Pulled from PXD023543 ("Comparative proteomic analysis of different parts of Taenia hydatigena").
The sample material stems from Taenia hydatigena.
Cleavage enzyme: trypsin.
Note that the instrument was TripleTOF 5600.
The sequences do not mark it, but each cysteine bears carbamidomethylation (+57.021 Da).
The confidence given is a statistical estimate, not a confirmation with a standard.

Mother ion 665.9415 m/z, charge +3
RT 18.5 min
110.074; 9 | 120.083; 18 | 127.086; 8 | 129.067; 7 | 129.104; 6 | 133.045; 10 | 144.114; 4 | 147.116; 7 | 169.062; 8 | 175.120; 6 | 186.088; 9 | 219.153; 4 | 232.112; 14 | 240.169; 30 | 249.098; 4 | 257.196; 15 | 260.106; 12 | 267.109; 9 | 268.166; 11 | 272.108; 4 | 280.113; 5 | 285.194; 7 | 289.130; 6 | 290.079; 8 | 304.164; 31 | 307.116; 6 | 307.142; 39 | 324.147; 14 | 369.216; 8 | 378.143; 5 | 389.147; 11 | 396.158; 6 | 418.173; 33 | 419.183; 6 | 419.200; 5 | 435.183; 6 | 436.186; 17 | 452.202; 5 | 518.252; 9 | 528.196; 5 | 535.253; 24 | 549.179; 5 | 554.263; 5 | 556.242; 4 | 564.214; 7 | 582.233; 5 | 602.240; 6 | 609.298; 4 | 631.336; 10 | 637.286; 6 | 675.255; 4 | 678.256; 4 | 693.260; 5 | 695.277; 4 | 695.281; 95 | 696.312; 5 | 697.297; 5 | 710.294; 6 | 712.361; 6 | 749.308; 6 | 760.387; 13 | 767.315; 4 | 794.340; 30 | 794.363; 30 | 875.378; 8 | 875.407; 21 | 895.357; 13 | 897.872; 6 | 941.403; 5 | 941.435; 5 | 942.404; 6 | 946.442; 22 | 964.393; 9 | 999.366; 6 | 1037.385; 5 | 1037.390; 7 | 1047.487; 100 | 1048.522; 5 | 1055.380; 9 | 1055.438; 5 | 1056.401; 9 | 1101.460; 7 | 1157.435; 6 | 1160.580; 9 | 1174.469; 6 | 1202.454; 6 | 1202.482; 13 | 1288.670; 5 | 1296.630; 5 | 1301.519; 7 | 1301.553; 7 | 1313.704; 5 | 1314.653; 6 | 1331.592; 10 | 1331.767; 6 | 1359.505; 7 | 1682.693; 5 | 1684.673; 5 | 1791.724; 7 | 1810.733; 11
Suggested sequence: GQQWHEECFVCVECK
Chance of being right: 99%
Alternative assignments: nothing close
Modifications: only the fixed ones; Monoisotopic mass: 1994.8073 Da; Precursor mass error: -2.3 ppm; Bond coverage: 10 of 14; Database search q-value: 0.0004; Neutral mass: 1994.803 Da
Fragment assignments: Imm-H (110.074) | Imm-F (120.083) | y1-H2O (129.104) | b2-NH3 (169.062) | b2 (186.088) | y2 (307.142) | int(CVE) (389.147) | y3-H2O (418.173) | y3 (436.186) | int(QWH) (452.202) | b8^2 (528.196) | y4 (535.253) | int(CVEC) (549.179) | int(WHEE) (582.233) | b5 (637.286) | y5-NH3 (678.256) | y5 (695.281) | b6-NH3 (749.308) | y6 (794.363) | b7 (895.357) | y7 (941.435) | b8-H2O (1037.390) | b8 (1055.380) | y8 (1101.460) | a9 (1174.469) | b9 (1202.482) | b10 (1301.553) | y12 (1682.693) | y13 (1810.733)